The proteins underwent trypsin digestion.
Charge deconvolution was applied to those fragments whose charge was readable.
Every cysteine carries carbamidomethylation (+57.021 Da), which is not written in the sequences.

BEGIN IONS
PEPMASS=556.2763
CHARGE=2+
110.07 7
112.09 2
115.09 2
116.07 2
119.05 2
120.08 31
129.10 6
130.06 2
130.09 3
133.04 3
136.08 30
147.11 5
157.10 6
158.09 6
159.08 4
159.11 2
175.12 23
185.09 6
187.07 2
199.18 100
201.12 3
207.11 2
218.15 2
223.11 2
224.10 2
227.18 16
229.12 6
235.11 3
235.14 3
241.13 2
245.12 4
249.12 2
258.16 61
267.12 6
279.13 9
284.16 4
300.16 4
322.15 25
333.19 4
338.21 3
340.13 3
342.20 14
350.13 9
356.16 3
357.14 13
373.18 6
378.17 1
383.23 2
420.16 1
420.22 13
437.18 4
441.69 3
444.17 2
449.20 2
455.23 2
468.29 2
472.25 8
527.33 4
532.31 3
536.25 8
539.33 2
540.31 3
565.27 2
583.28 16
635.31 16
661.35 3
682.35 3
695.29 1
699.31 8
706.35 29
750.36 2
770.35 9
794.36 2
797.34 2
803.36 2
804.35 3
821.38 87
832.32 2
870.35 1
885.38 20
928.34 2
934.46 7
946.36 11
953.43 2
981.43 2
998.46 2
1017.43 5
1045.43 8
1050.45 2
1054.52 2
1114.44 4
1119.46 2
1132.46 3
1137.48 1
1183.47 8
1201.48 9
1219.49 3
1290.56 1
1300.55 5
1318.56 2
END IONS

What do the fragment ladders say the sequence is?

Since the precursor at m/z 556.2763 has charge 2+, its neutral mass is 1110.538 Da.

y ladder from the C-terminus, baseline water + proton = 19.018:
y1 175.12: +156.10 = R
y2 322.15: +147.03 = M(+15.99)
y3 437.18: +115.03 = D
y4 536.25: +99.07 = V
y5 699.31: +163.06 = Y
y6 770.35: +71.04 = A
y7 885.38: +115.03 = D
y8 998.46: +113.08 = L/I
Delta mass, final y ion to intact peptide (MH+): 113.09 = L/I

b ions read from the N-terminal end; the starting point is a proton (1.007):
b2 227.18: +226.17 = maybe L/I + L/I
b3 342.20: +115.02 = D

Match = LIDAYVDM[Oxidation]R, mass (calc.) = 1110.538 Da. The masses do not tell L from I, so that choice is not read from the ladders.

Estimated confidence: 99%
Interpreted peaks:
- a2, 199.18
- y7-CH4SO, 821.38
- y2-CH4SO, 258.16
- immonium Y, 136.08
- y6-CH4SO, 706.35
- y2, 322.15
- y1, 175.12
- y7, 885.38
- y5-CH4SO, 635.31
- b2, 227.18
- b3, 342.20
- internal DAY, 350.13
- y6, 770.35
- y5, 699.31
- y4-CH4SO, 472.25
- y4, 536.25
- y8-CH4SO, 934.46
- y1-NH3, 158.09
- y3-CH4SO, 373.18
- y3, 437.18
- internal IDA, 300.16
- internal DAYV, 449.20
- immonium R-NH3, 112.09
- y8-NH3, 981.43
- y8, 998.46
- y3-NH3, 420.16
- internal YVD, 378.17